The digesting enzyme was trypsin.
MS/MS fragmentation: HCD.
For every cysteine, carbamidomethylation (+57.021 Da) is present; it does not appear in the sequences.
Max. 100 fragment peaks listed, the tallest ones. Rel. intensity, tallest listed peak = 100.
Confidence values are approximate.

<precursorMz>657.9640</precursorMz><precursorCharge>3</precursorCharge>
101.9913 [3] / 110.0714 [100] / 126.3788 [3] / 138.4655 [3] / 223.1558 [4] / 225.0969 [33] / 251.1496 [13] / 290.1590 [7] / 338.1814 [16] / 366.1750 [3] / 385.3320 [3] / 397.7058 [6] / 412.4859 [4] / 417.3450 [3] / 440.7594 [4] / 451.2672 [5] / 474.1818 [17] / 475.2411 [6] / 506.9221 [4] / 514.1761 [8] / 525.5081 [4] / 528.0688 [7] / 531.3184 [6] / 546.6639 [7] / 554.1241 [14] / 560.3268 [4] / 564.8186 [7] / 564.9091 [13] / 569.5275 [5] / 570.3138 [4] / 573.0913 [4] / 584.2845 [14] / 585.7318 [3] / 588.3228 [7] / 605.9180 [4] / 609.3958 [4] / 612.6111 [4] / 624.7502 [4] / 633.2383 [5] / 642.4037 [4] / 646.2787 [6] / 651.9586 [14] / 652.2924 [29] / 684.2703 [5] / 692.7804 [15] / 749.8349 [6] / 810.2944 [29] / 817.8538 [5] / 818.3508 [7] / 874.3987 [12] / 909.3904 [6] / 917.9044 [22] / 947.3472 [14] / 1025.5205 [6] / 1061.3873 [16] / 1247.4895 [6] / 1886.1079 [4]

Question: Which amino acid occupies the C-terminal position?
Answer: R (arginine).

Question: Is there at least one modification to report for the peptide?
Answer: No modification to report.

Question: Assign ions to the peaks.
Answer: 810.2944 = y_6, 947.3472 = y_7, 474.1818 = y_7 2+, 1061.3873 = y_8, 1247.4895 = y_10, 692.7804 = y_11 2+, 817.8538 = y_13 2+, 874.3987 = y_14 2+, 917.9044 = y_15 2+, 225.0969 = b_2, 338.1814 = b_3, 475.2411 = b_4, 588.3228 = b_5, 1025.5205 = b_9, 633.2383 = y_5-NH3, 684.2703 = y_11-NH3 2+, 909.3904 = y_15-NH3 2+, 570.3138 = b_5-H2O, 397.7058 = b_7-H2O 2+, 560.3268 = a_5, 651.9586 = p-H2O 3+, 652.2924 = p-NH3 3+, 223.1558 = internal LH-CO, 251.1496 = internal LH, 451.2672 = internal SLHL, 110.0714 = H immonium, 818.3508 = y_13 2+ 13C

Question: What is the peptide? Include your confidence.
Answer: HSLHLHSVNHCNCNSR [high, 99%]

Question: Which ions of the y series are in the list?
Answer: y6, y7, y8, y10, y11, y13, y14 and y15.

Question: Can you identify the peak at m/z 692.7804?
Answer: You are looking at y_11 2+ at m/z 692.7804, which corresponds to the last 11 residues (HSVNHCNCNSR), charge 2+.

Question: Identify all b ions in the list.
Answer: b2, b3, b4, b5 and b9.

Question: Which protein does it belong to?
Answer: Protein PROCA1 (PROCA1, Q8NCQ7), residues 89 to 104.